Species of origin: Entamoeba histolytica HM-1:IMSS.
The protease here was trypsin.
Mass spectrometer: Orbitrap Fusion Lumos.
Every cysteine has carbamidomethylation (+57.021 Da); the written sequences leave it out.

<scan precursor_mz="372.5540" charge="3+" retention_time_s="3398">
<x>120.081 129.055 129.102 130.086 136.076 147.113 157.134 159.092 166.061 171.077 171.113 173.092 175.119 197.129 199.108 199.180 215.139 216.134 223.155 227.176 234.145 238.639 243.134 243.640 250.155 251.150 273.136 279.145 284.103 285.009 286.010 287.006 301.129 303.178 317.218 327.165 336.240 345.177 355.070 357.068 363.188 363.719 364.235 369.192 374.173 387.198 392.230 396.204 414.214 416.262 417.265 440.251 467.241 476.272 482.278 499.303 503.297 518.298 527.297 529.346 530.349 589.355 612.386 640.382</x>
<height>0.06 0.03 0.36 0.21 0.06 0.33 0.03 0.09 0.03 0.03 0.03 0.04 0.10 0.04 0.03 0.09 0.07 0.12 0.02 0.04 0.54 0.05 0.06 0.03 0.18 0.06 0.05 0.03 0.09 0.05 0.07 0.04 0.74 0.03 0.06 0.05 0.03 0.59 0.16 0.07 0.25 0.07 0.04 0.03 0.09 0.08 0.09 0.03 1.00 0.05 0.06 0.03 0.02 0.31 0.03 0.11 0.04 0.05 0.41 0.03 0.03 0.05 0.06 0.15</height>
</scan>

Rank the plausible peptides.
YHLILIESK
Chance of being right: 0.99

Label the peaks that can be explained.
129.102: y(1)-H2O, 130.086: y(1)-NH3, 136.076: immonium Y, 147.113: y(1), 173.092: y(3)-H2O 2+, 199.180: internal LI-CO, 215.139: internal IE-CO, 216.134: y(2)-H2O, 223.155: internal HL-CO, 227.176: internal LI, 234.145: y(2), 238.639: y(4) 2+, 243.134: internal IE, 251.150: internal HL, 273.136: a(2), 301.129: b(2), 345.177: y(3)-H2O, 363.188: y(3), 364.235: internal HLI, 396.204: b(3)-H2O, 414.214: b(3), 476.272: y(4), 499.303: a(4), 527.297: b(4), 589.355: y(5), 612.386: a(5), 640.382: b(5)

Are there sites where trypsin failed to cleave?
There are none.

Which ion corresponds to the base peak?
m/z 414.214 is labelled b(3), which refers to the first 3 residues (YHL), charge 1+.